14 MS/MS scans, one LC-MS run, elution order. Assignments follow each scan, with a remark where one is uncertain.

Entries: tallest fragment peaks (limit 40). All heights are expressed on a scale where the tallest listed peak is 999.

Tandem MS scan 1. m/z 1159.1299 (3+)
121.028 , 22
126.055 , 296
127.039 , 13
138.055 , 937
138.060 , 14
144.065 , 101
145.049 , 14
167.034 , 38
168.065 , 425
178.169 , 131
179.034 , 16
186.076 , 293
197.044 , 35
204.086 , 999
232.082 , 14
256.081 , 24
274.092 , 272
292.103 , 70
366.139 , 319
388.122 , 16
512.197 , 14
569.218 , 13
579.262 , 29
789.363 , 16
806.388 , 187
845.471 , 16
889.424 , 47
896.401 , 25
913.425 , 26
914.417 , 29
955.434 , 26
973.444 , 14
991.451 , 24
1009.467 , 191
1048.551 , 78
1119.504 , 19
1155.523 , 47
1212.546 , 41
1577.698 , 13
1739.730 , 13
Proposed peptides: unassigned

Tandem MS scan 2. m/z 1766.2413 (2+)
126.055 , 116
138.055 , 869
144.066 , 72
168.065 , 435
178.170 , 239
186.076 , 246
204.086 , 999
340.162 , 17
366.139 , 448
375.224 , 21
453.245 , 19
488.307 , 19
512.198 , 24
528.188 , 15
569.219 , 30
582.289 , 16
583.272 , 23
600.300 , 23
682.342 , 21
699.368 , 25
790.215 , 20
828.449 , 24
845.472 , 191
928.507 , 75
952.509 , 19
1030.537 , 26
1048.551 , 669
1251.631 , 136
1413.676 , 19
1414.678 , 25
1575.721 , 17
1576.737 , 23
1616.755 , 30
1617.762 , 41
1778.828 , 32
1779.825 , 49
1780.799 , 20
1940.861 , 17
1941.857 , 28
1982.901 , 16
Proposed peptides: {"ANATIEVK, glycosylated (about 2686 Da of glycan, composition uncertain)": "90%"}
Ions assigned: 138.06 = HexNAc fragment | 144.07 = HexNAc fragment | 168.07 = HexNAc-2H2O | 186.08 = HexNAc-H2O | 204.09 = HexNAc | 340.16 = b4-H2O+ | 366.14 = HexHexNAc | 375.22 = y3+ | 453.25 = b5-H2O+ | 488.31 = y4+ | 512.20 = HexHexNAcFuc | 528.19 = Hex2HexNAc | 582.29 = b6-H2O+ | 583.27 = b6-NH3+ | 600.30 = b6+ | 682.34 = b7-NH3+ | 699.37 = b7+ | 845.47 = Y0+ | 1048.55 = Y1+ | 1251.63 = Y2+ | 1413.68 = Y3+ | 1414.68 = Y3+ isotope | 1575.72 = Y4+ | 1576.74 = Y4+ isotope

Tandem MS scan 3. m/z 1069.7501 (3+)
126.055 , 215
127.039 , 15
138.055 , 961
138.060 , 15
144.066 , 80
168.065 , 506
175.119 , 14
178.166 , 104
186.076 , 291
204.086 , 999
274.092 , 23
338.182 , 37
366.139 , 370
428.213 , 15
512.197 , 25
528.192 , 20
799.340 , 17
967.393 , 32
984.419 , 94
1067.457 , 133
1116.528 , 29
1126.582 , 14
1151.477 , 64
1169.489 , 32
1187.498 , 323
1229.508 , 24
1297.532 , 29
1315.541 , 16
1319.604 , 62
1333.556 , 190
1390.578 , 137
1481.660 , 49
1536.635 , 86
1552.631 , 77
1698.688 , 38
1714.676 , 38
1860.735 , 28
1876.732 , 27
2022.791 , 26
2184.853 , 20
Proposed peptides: {"NASNMEYR with an N-glycan of about 2223 Da, composition not settled": "90%"}
Ions assigned: 138.06 = HexNAc fragment | 144.07 = HexNAc fragment | 168.07 = HexNAc-2H2O | 175.12 = y1+ | 186.08 = HexNAc-H2O | 204.09 = HexNAc | 338.18 = y2+ | 366.14 = HexHexNAc | 512.20 = HexHexNAcFuc | 528.19 = Hex2HexNAc | 799.34 = y6+ | 984.42 = Y0+ | 1187.50 = Y1+ | 1333.56 = Y1+Fuc+ | 1390.58 = Y2+ | 1536.64 = Y2+Fuc+ | 1552.63 = Y3+ | 1714.68 = Y4+ | 1876.73 = Y5+

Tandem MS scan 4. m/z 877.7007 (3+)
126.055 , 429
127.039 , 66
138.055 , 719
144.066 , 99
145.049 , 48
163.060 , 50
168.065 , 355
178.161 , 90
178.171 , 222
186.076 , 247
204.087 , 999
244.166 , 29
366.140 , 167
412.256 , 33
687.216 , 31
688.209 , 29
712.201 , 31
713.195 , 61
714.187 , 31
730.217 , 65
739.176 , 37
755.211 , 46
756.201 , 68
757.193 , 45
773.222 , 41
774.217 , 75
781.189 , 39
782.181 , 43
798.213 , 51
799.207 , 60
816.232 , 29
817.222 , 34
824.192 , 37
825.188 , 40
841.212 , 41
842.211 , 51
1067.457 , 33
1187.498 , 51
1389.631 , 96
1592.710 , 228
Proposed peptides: unassigned

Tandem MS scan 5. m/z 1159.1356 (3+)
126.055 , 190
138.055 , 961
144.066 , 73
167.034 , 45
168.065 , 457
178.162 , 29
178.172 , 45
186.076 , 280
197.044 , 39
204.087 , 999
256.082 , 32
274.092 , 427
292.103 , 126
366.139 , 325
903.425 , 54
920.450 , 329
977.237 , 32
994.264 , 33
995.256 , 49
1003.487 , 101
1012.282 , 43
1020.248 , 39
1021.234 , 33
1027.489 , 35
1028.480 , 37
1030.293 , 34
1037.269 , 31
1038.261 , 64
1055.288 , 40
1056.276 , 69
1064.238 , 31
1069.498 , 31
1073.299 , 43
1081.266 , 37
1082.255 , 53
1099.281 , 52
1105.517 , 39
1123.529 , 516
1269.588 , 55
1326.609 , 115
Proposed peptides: unassigned

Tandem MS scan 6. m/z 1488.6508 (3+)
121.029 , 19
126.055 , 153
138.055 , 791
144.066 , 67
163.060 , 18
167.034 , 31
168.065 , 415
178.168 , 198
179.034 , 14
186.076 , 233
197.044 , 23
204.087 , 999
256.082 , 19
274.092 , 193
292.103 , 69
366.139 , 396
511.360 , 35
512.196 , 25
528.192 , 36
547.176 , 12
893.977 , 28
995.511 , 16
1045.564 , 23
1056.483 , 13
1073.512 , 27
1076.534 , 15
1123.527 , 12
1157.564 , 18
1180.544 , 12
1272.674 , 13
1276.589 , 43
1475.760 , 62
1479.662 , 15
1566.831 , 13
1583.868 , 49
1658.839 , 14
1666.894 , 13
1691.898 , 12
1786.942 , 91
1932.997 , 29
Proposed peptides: no confident match

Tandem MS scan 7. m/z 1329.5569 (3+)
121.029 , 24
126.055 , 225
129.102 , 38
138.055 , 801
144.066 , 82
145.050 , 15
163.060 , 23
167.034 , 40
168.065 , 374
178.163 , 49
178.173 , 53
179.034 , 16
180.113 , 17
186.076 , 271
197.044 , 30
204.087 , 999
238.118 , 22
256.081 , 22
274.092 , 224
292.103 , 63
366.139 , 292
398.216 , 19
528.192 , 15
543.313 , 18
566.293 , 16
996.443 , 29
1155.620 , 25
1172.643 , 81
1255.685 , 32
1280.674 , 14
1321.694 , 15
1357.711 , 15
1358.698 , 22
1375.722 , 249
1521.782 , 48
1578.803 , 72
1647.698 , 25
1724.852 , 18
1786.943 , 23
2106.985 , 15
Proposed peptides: none found

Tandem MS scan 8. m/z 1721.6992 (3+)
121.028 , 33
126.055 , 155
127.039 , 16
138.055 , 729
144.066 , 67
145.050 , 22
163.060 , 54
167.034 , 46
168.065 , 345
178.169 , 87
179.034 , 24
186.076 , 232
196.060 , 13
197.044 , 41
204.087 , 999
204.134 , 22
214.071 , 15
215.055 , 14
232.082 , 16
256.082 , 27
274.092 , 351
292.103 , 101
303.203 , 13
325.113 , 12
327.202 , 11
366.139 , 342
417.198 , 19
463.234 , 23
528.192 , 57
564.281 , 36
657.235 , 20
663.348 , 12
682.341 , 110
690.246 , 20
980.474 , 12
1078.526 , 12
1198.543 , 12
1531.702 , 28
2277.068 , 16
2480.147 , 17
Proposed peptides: unidentified

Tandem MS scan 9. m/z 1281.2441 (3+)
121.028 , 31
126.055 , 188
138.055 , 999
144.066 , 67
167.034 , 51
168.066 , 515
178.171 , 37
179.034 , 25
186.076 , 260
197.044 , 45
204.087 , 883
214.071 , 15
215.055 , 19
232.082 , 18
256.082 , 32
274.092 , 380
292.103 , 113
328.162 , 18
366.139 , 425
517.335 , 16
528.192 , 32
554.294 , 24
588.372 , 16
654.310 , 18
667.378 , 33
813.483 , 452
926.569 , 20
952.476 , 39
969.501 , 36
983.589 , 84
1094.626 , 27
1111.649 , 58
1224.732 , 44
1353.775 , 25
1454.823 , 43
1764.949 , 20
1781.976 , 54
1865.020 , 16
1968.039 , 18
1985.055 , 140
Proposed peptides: {"NN(+2059.73)VTEIQGIPGAASGLIK": "90%"}
Mods: an N-glycan of composition HexNAc4Hex5Fuc1NeuAc1 on N2 | Backbone bonds with an ion: 9 of 17 | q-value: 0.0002
Ions assigned: 138.06 = HexNAc fragment | 144.07 = HexNAc fragment | 168.07 = HexNAc-2H2O | 186.08 = HexNAc-H2O | 204.09 = HexNAc | 274.09 = NeuAc-H2O | 292.10 = NeuAc | 328.16 = b3+ | 366.14 = HexHexNAc | 517.34 = y5+ | 528.19 = Hex2HexNAc | 588.37 = y6+ | 654.31 = b6-NH3+ | 813.48 = y9+ | 926.57 = y10+ | 952.48 = b9-NH3+ | 969.50 = b9+ | 983.59 = y11+ | 1094.63 = y12-NH3+ | 1111.65 = y12+ | 1224.73 = y13+ | 1353.78 = y14+ | 1454.82 = y15+ | 1781.98 = Y0+ | 1985.06 = Y1+

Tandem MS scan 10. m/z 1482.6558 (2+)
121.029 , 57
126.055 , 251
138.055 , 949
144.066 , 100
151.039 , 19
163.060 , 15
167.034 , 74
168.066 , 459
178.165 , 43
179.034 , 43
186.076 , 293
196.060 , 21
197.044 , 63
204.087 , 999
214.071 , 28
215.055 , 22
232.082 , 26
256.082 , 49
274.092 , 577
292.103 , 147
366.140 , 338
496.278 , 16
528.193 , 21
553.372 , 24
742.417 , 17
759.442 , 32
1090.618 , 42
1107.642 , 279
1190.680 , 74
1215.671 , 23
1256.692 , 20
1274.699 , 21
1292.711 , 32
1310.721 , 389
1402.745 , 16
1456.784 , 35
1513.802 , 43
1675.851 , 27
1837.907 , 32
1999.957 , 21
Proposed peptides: {"VLTLAN(+1856.66)FTTK": "90%"}
Mods: an N-glycan of composition HexNAc3Hex5Fuc1NeuAc1 on N6 | Backbone bonds with an ion: 2 of 9 | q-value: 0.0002
Ions assigned: 138.06 = HexNAc fragment | 144.07 = HexNAc fragment | 168.07 = HexNAc-2H2O | 186.08 = HexNAc-H2O | 204.09 = HexNAc | 274.09 = NeuAc-H2O | 292.10 = NeuAc | 366.14 = HexHexNAc | 496.28 = y4+ | 528.19 = Hex2HexNAc | 742.42 = b7-NH3+ | 759.44 = b7+ | 1107.64 = Y0+ | 1310.72 = Y1+ | 1456.78 = Y1+Fuc+ | 1513.80 = Y2+ | 1675.85 = Y3+ | 1837.91 = Y4+ | 1999.96 = Y5+

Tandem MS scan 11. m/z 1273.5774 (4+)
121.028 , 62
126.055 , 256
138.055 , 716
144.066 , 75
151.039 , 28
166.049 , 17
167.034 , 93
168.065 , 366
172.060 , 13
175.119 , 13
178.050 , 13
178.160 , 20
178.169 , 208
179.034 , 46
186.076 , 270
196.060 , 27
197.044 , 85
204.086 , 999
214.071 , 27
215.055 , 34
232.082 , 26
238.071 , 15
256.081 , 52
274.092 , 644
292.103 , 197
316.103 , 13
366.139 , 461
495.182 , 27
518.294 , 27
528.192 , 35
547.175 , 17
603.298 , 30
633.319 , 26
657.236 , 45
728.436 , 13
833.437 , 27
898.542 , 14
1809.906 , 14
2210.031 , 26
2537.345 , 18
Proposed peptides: no confident match

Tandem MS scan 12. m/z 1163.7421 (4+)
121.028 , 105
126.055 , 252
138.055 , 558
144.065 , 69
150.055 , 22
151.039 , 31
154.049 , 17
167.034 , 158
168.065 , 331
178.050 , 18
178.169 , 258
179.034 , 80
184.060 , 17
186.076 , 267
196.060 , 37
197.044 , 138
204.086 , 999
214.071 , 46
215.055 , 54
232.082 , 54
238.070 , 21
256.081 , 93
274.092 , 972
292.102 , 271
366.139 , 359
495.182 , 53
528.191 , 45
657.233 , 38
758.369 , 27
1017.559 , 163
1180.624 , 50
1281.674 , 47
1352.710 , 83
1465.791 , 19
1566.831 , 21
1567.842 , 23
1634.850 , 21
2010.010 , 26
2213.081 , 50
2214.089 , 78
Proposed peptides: {"EENATIATYPEFGVLDLK with an N-glycan of about 2642 Da, composition not settled": "90%"}
Ions assigned: 138.06 = HexNAc fragment | 144.07 = HexNAc fragment | 168.07 = HexNAc-2H2O | 186.08 = HexNAc-H2O | 204.09 = HexNAc | 274.09 = NeuAc-H2O | 292.10 = NeuAc | 366.14 = HexHexNAc | 528.19 = Hex2HexNAc | 657.23 = HexHexNAcNeuAc | 1017.56 = y9+ | 1180.62 = y10+ | 1281.67 = y11+ | 1352.71 = y12+ | 1465.79 = y13+ | 1566.83 = y14+ | 1567.84 = y14+ isotope | 2010.01 = Y0+ | 2213.08 = Y1+ | 2214.09 = Y1+ isotope

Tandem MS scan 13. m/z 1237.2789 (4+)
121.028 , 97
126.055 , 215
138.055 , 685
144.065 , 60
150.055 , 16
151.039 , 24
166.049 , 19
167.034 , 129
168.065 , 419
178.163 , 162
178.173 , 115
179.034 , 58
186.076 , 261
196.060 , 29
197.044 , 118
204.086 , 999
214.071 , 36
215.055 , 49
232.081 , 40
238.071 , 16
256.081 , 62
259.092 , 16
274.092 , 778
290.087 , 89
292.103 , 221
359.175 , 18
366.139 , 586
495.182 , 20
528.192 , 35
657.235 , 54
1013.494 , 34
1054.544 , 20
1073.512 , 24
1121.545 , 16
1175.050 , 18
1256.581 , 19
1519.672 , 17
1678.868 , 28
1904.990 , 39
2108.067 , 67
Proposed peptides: unknown

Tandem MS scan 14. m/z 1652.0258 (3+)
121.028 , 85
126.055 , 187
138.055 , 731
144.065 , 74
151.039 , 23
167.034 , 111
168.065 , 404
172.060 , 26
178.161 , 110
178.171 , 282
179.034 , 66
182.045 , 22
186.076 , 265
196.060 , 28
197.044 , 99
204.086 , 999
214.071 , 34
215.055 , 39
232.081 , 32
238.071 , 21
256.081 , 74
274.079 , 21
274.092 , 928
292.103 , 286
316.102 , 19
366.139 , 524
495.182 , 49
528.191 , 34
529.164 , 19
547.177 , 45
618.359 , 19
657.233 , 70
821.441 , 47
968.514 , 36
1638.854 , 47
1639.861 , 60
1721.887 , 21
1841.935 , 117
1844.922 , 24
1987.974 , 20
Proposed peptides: unknown

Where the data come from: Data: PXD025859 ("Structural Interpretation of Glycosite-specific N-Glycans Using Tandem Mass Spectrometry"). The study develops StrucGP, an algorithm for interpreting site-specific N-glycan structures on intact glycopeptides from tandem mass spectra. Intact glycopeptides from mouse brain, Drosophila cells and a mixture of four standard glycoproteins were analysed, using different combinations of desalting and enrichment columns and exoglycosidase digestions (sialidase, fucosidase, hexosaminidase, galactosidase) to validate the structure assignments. Proteins reduced (DTT), alkylated (iodoacetamide), trypsin digested twice, desalted on C18/HLB; intact glycopeptides enriched by Oasis MAX and/or ZIC-HILIC in different orders; some treated with exoglycosidases; LC-MS/MS on Orbitrap Fusion Lumos with stepped collision energy. The sample: organism: Mus musculus; material: brain; treatment: untreated; extract: C18 desalting, MAX then HILIC glycopeptide enrichment. Protein cleavage by trypsin. Spectra were recorded on Orbitrap Fusion Lumos using HCD fragmentation.